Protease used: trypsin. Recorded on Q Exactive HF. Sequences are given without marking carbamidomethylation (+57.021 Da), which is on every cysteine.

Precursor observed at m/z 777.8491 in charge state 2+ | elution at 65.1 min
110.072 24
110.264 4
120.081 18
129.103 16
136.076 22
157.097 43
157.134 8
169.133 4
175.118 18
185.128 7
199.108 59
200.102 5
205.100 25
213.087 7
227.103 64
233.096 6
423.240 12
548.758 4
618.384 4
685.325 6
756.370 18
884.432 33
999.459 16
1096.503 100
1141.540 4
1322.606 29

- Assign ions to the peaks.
  * 175.12 = y1
* 423.24 = y3
* 685.33 = y5
* 756.37 = y6
* 884.43 = y8
* 999.46 = y9
* 1096.50 = y10
* 548.76 = y10++
* 1322.61 = y12
* 233.10 = b2
* 205.10 = a2
* 199.11 = internal PE-CO
* 200.10 = internal GAA
* 213.09 = internal PD
* 227.10 = internal PE
* 120.08 = Imm-F

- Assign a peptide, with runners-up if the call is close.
  TMPEPDGAAFDTFR, 99%

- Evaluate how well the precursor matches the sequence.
  theoretical_mz=777.8483; error=+1.0 ppm.

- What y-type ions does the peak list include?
  y1, y3, y5, y6, y8, y9, y10 and y12.